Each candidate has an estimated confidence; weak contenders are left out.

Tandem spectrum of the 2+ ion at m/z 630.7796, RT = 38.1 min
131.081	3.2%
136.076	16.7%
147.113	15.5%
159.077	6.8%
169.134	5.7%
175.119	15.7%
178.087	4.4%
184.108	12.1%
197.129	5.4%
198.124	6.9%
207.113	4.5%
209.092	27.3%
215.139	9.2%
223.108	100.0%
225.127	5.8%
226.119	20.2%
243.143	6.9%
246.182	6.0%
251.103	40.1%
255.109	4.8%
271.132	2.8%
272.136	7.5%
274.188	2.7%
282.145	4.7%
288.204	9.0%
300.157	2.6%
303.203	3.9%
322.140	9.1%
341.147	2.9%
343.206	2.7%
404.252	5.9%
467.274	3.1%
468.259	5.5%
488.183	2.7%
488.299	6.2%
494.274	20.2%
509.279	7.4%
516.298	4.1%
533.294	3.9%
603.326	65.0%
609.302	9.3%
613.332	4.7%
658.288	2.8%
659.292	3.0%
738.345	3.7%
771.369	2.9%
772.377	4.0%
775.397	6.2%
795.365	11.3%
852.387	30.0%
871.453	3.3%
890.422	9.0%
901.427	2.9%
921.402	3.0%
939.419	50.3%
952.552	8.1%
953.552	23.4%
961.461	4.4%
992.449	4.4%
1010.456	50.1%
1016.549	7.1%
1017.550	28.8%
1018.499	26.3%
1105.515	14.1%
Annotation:
| m/z | ion |
|---|---|
| 175.119 | y1 |
| 274.188 | y2 |
| 494.274 | y4 |
| 609.302 | y5 |
| 738.345 | y6 |
| 795.365 | y7 |
| 852.387 | y8 |
| 939.419 | y9 |
| 1010.456 | y10 |
| 251.103 | b2 |
| 322.140 | b3 |
| 921.402 | y9-H2O |
| 992.449 | y10-H2O |
| 223.108 | a2 |
| 131.081 | int(AS-CO) |
| 159.077 | int(AS) |
| 136.076 | immonium Y |
Interpretation: SYASGGEDGYVR (99%)
Mods: none | Molecular formula: C53H77N15O21 | Calculated monoisotopic mass: 1259.5418 Da | Precursor error: +2.2 ppm | Explained intensity: 47% | Backbone bonds with an ion: 9 of 11 | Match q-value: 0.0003 | Organism: Bombyx mori | Precursor neutral mass: 1259.545 Da

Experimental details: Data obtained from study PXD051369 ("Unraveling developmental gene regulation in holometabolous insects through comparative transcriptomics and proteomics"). The origin of the sample is Bombyx mori. Sample conditions: material: whole animal; time: pupa, day 3 post-pupation; stage: pupa. Cleaved with trypsin. Fragmentation: HCD; instrument: Orbitrap Exploris 480.